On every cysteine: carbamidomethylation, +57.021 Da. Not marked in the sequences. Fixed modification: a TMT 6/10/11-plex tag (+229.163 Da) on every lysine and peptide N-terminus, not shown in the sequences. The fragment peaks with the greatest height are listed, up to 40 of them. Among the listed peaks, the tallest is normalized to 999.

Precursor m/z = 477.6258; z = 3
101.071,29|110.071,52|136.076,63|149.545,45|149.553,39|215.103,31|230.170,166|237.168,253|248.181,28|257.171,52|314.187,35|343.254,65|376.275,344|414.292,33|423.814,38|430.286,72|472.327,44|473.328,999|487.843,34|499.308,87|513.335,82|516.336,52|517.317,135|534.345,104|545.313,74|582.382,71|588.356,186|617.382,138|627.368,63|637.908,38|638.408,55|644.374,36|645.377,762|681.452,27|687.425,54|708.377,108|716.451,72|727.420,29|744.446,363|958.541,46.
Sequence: ISSQVVDPK
Probability: 0.99
Calculated mass: 1429.8546 Da | Matched intensity: 78% | From protein: Biorientation of chromosomes in cell division protein 1-like 2 (BOD1L2, Q8IYS8) | Location: 119-127 | Organism: Homo sapiens
Fragment matches:
- y2, 473.33
- b4, 645.38
- b5, 744.45
- y1, 376.28
- y2^2+, 237.17
- y3, 588.36
- intact tag, 230.17
- a4, 617.38
- b3, 517.32
- b3-H2O, 499.31
- a5, 716.45
- b2, 430.29
- b1, 343.25
- b4-H2O, 627.37
- y4, 687.43
- b7, 958.54
- VD internal, 215.10
- b5-NH3, 727.42
- imm(Q), 101.07

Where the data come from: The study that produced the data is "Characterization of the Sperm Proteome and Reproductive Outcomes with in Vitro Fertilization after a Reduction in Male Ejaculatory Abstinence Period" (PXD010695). The sample was obtained from Homo sapiens. Recorded for this sample: material: sperm from semen; clinical group: normal. enzyme=trypsin. The fragmentation method was HCD, and the measurements were made on Orbitrap Fusion.